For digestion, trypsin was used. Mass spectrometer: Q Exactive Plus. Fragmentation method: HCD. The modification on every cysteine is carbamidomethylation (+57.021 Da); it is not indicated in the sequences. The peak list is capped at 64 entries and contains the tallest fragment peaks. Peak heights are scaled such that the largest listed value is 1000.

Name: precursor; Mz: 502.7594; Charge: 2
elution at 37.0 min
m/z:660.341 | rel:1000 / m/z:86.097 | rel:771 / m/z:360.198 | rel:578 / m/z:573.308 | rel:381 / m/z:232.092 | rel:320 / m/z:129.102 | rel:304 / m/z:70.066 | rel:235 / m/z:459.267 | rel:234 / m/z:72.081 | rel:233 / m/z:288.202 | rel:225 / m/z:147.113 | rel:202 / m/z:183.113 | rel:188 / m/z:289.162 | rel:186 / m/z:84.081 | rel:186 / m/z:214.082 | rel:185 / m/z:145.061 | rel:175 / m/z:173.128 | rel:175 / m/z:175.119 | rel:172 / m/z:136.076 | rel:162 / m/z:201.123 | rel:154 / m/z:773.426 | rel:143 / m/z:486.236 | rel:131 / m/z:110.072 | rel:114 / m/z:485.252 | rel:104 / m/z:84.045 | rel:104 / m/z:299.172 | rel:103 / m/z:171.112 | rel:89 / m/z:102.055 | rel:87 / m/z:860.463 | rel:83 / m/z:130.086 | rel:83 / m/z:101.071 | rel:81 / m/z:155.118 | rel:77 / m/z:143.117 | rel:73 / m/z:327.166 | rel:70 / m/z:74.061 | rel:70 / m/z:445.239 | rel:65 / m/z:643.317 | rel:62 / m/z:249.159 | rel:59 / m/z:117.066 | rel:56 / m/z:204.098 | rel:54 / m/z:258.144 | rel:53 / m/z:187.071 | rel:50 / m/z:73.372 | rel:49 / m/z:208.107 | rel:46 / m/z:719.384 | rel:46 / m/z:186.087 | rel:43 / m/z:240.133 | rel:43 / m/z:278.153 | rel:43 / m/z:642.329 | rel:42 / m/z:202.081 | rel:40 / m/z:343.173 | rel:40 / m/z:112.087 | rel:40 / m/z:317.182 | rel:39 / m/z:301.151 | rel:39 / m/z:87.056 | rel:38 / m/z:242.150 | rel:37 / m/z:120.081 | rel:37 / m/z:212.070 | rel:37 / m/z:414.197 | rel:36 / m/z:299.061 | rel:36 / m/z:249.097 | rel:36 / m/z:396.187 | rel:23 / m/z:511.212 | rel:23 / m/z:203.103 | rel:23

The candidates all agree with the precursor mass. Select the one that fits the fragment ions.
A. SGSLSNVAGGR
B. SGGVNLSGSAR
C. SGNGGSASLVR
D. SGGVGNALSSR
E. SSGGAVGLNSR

Result: A, SGSLSNVAGGR.

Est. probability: 99%
Labelled peaks: 175.119 [y1], 289.162 [y3], 360.198 [y4], 459.267 [y5], 573.308 [y6], 660.341 [y7], 773.426 [y8], 860.463 [y9], 145.061 [b2], 232.092 [b3], 343.173 [y4-NH3], 642.329 [y7-H2O], 643.317 [y7-NH3], 214.082 [b3-H2O], 327.166 [b4-H2O], 414.197 [b5-H2O], 117.066 [a2], 204.098 [a3], 143.117 [int VA-CO], 171.112 [int VA], 173.128 [int SL-CO], 183.113 [int SL-H2O], 186.087 [int AGG], 201.123 [int SL], 202.081 [int SN], 240.133 [int GSL-H2O], 258.144 [int GSL], 301.151 [int SNV], 72.081 [immonium V], 86.097 [immonium L/I], 87.056 [immonium N], 112.087 [immonium R-NH3]